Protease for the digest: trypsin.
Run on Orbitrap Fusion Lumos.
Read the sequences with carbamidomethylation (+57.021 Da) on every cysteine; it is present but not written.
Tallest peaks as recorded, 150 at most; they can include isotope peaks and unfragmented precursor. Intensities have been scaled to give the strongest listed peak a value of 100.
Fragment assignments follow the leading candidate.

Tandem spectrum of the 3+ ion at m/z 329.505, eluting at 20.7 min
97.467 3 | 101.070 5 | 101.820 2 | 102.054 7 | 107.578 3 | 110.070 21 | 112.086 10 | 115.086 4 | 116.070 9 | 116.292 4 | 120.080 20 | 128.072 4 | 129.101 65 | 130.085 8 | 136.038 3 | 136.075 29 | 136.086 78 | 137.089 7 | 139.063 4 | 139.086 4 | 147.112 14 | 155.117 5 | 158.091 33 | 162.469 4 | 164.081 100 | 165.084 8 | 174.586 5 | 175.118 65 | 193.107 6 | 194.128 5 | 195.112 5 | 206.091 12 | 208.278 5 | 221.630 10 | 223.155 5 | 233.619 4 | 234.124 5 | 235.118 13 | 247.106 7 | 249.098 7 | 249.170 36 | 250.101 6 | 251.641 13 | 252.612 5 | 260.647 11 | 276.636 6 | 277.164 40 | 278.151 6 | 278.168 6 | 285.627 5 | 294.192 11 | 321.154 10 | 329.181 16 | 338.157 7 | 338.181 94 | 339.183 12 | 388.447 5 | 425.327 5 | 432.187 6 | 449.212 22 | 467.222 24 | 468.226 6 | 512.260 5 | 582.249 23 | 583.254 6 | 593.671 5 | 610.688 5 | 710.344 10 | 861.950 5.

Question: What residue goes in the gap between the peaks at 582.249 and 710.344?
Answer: The separation is 128.095, consistent with lysine (K) at residue mass 128.095.

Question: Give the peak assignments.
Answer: 175.118 (y(1)), 338.181 (y(2)), 467.222 (y(3)), 582.249 (y(4)), 710.344 (y(5)), 164.081 (b(1)), 277.164 (b(2)), 139.086 (b(2)++), 260.647 (b(4)++), 158.091 (y(1)-NH3), 321.154 (y(2)-NH3), 449.212 (y(3)-H2O), 194.128 (b(3)-H2O++), 251.641 (b(4)-H2O++), 136.086 (a(1)), 249.170 (a(2)), 102.054 (immonium E), 110.070 (immonium H), 112.086 (immonium R-NH3), 136.075 (immonium Y), 137.089 (a(1) isotope), 165.084 (b(1) isotope), 278.168 (b(2) isotope), 339.183 (y(2) isotope), 468.226 (y(3) isotope), 583.254 (y(4) isotope)

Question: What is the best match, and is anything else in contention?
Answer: (+26)-HIKDEYR
Confidence: fairly high
Close rivals: -

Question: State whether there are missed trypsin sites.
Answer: Missed after K3; count 1.

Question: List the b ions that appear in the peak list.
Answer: b1, b2 and b4.

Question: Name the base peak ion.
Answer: The signal at m/z 164.081 corresponds to b(1), namely the first residue (H), charge 1+.